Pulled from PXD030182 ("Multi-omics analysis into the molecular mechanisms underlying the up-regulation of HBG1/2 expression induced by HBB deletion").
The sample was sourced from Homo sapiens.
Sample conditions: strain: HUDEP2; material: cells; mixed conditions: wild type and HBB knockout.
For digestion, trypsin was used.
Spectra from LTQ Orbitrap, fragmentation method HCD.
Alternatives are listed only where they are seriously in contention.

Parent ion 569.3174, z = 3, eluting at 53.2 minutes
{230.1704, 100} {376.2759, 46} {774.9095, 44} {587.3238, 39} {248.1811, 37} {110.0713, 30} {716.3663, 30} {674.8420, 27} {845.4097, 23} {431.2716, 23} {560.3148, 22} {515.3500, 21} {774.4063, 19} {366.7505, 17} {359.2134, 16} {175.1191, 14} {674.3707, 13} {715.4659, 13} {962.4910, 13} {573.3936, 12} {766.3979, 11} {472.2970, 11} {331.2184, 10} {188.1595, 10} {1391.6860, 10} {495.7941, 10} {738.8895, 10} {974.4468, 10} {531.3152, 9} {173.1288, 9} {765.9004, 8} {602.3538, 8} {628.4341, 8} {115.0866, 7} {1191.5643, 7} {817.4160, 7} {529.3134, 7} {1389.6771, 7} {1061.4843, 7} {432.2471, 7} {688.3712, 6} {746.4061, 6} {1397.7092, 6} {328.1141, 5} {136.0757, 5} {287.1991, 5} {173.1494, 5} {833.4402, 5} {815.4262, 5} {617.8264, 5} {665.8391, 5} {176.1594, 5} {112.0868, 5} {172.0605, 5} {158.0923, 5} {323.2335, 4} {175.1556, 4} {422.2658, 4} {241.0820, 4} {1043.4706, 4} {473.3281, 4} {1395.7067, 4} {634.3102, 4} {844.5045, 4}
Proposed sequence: (tmt)-ELDEEESIRK(tmt)
ID confidence: firm, 99%
Molecular formula: C67[13C]8H126N16[15N]2O26
Calculated mass: 1704.9300 Da
Mass error: +0.2 ppm
Matched intensity: 55%
Bonds covered: 8 of 9
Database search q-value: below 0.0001
Protein's organism: Homo sapiens
Order taken from the database: I8-R9
Fragment annotation: 112.0868: immonium R-NH3; 230.1704: tag ion; 323.2335: y3++; 331.2184: a1; 359.2134: b1; 366.7505: y4++; 376.2759: y1; 422.2658: y5-H2O++; 431.2716: y5++; 472.2970: b2; 495.7941: y6++; 515.3500: y2-NH3; 560.3148: y7++; 587.3238: b3; 617.8264: y8++; 628.4341: y3-NH3; 665.8391: b9++; 674.3707: y9++; 688.3712: a4; 715.4659: y4-NH3; 716.3663: b4; 817.4160: a5; 844.5045: y5-NH3; 845.4097: b5; 974.4468: b6; 1043.4706: b7-H2O; 1061.4843: b7